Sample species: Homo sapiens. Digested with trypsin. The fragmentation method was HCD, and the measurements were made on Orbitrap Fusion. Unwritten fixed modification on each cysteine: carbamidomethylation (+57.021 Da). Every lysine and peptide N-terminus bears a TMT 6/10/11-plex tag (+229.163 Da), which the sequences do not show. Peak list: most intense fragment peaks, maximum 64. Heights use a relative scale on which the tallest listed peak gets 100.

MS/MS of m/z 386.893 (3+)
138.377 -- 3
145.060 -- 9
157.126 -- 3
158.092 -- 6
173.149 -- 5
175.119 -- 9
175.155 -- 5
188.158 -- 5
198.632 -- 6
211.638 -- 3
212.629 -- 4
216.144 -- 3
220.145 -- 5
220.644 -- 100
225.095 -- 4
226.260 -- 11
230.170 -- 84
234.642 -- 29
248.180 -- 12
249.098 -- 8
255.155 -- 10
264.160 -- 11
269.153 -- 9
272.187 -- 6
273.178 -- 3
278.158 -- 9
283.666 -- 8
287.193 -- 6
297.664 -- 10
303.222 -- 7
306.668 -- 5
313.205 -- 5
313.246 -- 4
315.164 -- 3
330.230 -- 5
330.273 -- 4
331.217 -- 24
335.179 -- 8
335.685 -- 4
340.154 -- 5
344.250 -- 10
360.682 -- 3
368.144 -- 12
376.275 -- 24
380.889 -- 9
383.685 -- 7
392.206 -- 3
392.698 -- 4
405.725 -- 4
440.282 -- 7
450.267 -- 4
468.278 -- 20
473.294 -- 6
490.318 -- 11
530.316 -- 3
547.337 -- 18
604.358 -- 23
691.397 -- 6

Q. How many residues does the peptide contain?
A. 7 residues in total.

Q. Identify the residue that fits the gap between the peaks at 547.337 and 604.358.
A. The spacing of 57.021 matches glycine (G), whose residue mass is 57.021.

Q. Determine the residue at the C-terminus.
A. Residue: lysine (K).

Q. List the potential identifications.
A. THSGGNK [99%]

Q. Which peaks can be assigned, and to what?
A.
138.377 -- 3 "n/a"
145.060 -- 9 "n/a"
157.126 -- 3 "n/a"
158.092 -- 6 "n/a"
173.149 -- 5 "n/a"
175.119 -- 9 "n/a"
175.155 -- 5 "n/a"
188.158 -- 5 "n/a"
198.632 -- 6 "n/a"
211.638 -- 3 "n/a"
212.629 -- 4 "n/a"
216.144 -- 3 "n/a"
220.145 -- 5 "n/a"
220.644 -- 100 "n/a"
225.095 -- 4 "n/a"
226.260 -- 11 "n/a"
230.170 -- 84 "cleaved tag"
234.642 -- 29 "b2^2+"
248.180 -- 12 "n/a"
249.098 -- 8 "n/a"
255.155 -- 10 "n/a"
264.160 -- 11 "n/a"
269.153 -- 9 "b3-18^2+"
272.187 -- 6 "n/a"
273.178 -- 3 "n/a"
278.158 -- 9 "b3^2+"
283.666 -- 8 "n/a"
287.193 -- 6 "n/a"
297.664 -- 10 "b4-18^2+"
303.222 -- 7 "a1"
306.668 -- 5 "b4^2+"
313.205 -- 5 "n/a"
313.246 -- 4 "n/a"
315.164 -- 3 "n/a"
330.230 -- 5 "n/a"
330.273 -- 4 "n/a"
331.217 -- 24 "b1"
335.179 -- 8 "b5^2+"
335.685 -- 4 "n/a"
340.154 -- 5 "n/a"
344.250 -- 10 "n/a"
360.682 -- 3 "n/a"
368.144 -- 12 "n/a"
376.275 -- 24 "y1"
380.889 -- 9 "precursor-18^3+"
383.685 -- 7 "b6-17^2+"
392.206 -- 3 "b6^2+"
392.698 -- 4 "n/a"
405.725 -- 4 "y6-18^2+"
440.282 -- 7 "a2"
450.267 -- 4 "b2-18"
468.278 -- 20 "b2"
473.294 -- 6 "y2-17"
490.318 -- 11 "y2"
530.316 -- 3 "y3-17"
547.337 -- 18 "y3"
604.358 -- 23 "y4"
691.397 -- 6 "y5"

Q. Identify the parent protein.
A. Zinc finger FYVE domain-containing protein 1 (ZFYVE1, Q9HBF4), residues 107 to 113.